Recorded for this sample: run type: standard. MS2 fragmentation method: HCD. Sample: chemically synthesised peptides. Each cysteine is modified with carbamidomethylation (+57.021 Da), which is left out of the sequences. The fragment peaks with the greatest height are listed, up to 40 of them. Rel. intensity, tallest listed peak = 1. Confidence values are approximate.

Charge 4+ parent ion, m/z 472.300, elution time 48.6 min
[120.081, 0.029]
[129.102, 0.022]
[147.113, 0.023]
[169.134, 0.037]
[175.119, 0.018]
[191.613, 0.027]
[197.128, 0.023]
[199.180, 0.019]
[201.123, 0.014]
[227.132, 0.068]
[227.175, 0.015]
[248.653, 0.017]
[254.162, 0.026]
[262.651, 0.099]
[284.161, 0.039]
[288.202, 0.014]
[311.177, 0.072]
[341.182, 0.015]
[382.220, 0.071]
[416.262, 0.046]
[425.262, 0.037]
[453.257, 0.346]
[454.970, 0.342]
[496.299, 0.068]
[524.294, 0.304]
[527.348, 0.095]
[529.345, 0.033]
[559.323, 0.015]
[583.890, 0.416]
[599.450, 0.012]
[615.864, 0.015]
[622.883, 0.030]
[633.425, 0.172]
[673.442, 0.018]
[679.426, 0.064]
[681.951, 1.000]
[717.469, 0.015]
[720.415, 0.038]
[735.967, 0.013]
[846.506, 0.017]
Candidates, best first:
* RPQAAPVLARLALLQLR, 99%
Modifications: none
Elemental formula: C85H152N28O20
Matched intensity: 94%
Order not shown by the fragments: R1-P2, A9-A12
Assigned peaks: internal PV-CO (169.134); y1+ (175.119); b3++ (191.613); internal PV (197.128); internal LL-CO (199.180); b4++ (227.132); internal LL (227.175); b2+ (254.162); b5++ (262.651); y2+ (288.202); b6++ (311.177); b3+ (382.220); y3+ (416.262); a4+ (425.262); b4+ (453.257); y12+++ (454.970); a5+ (496.299); b5+ (524.294); y9++ (527.348); y4+ (529.345); y10++ (583.890); b12++ (622.883); y11++ (633.425); y12-NH3++ (673.442); b13++ (679.426); y12++ (681.951); y13++ (717.469); b7+ (720.415); b14++ (735.967)